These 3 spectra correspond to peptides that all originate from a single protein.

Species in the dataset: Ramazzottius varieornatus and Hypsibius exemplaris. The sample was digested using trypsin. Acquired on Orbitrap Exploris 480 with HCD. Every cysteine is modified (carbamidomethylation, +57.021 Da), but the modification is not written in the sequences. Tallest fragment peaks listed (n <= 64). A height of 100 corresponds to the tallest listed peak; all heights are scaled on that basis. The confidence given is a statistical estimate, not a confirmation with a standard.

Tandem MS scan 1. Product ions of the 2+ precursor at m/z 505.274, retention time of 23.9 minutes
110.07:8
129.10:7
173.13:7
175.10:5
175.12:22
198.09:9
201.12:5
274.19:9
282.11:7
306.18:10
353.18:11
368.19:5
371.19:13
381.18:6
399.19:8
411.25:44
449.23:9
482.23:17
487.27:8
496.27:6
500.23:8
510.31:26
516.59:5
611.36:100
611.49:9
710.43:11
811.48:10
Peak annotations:
| m/z | ion |
|---|---|
| 175.12 | y1 |
| 274.19 | y2 |
| 411.25 | y3 |
| 510.31 | y4 |
| 611.36 | y5 |
| 306.18 | y5^2 |
| 710.43 | y6 |
| 811.48 | y7 |
| 399.19 | b4 |
| 500.23 | b5 |
| 282.11 | b3-18 |
| 381.18 | b4-18 |
| 482.23 | b5-18 |
| 371.19 | a4 |
| 496.27 | p-18^2 |
| 173.13 | TV-28 internal |
| 201.12 | TV internal |
| 110.07 | H immonium |
Rank 1: (-17.03)-QSTVTVHVR
Probability correct: 99%
Other contenders: none

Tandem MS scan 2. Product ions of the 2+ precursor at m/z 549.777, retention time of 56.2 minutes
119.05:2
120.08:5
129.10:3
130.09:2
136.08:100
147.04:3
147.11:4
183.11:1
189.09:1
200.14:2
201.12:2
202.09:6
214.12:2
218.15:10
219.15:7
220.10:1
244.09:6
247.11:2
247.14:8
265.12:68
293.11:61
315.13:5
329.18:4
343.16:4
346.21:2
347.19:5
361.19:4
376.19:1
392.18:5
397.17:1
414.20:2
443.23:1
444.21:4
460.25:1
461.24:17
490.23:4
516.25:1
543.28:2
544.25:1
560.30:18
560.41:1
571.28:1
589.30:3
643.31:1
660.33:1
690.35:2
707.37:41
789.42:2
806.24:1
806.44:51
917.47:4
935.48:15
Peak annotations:
| m/z | ion |
|---|---|
| 147.11 | y1 |
| 218.15 | y2 |
| 347.19 | y3 |
| 461.24 | y4 |
| 560.30 | y5 |
| 707.37 | y6 |
| 806.44 | y7 |
| 935.48 | y8 |
| 293.11 | b2 |
| 392.18 | b3 |
| 129.10 | y1-18 |
| 130.09 | y1-17 |
| 200.14 | y2-18 |
| 201.12 | y2-17 |
| 329.18 | y3-18 |
| 443.23 | y4-18 |
| 444.21 | y4-17 |
| 543.28 | y5-17 |
| 690.35 | y6-17 |
| 789.42 | y7-17 |
| 917.47 | y8-18 |
| 265.12 | a2 |
| 214.12 | VN internal |
| 219.15 | VF-28 internal |
| 244.09 | NE internal |
| 247.14 | VF internal |
| 315.13 | NEA internal |
| 343.16 | VNE internal |
| 346.21 | VFV internal |
| 361.19 | FVN internal |
| 376.19 | EVF internal |
| 414.20 | VNEA internal |
| 460.25 | VFVN internal |
| 490.23 | FVNE internal |
| 120.08 | F immonium |
| 136.08 | Y immonium |
Rank 1: YEVFVNEAK
Probability correct: 99%
Other contenders: none

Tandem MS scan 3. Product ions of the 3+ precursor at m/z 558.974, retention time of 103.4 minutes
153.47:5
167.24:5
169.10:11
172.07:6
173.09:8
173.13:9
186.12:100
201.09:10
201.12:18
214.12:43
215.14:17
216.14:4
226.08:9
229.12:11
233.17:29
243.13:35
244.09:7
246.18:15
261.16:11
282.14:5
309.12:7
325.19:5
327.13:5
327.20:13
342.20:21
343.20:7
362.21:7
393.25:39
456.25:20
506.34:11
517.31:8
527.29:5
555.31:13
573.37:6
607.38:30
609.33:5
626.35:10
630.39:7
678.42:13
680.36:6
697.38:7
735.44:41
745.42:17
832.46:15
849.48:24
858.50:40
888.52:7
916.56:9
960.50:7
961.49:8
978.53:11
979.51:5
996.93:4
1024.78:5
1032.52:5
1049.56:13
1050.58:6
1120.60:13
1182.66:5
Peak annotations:
| m/z | ion |
|---|---|
| 246.18 | y2 |
| 393.25 | y3 |
| 506.34 | y4 |
| 607.38 | y5 |
| 678.42 | y6 |
| 735.44 | y7 |
| 849.48 | y8 |
| 978.53 | y9 |
| 1049.56 | y10 |
| 1120.60 | y11 |
| 214.12 | b2 |
| 327.20 | b3 |
| 456.25 | b4 |
| 555.31 | b5 |
| 626.35 | b6 |
| 697.38 | b7 |
| 832.46 | y8-17 |
| 961.49 | y9-17 |
| 609.33 | b6-17 |
| 680.36 | b7-17 |
| 186.12 | a2 |
| 172.07 | NG internal |
| 173.09 | AT internal |
| 201.09 | AE internal |
| 201.12 | EV-28 internal |
| 215.14 | TI internal |
| 226.08 | EN-18 internal |
| 229.12 | EV internal |
| 243.13 | LE internal |
| 244.09 | EN internal |
| 342.20 | VLE internal |
| 343.20 | GATI internal |
| 362.21 | TIF internal |
Rank 1: NVLEVAAENGATIFVK
Probability correct: 99%
Other contenders: none
Probably mixed in: FIIDLITQR [z=2] - b2 261.16, y4 517.31, y5 630.39, y6 745.42, y7 858.50

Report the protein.
FAS1 domain-containing protein (RvY_06556-1, A0A1D1V8K7, Ramazzottius varieornatus).

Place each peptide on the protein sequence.
NVLEVAAENGATIFVK (73-88), QSTVTVHVR (306-314), YEVFVNEAK (329-337).

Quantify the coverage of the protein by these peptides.
Out of 371 residues, 34; that is 9%.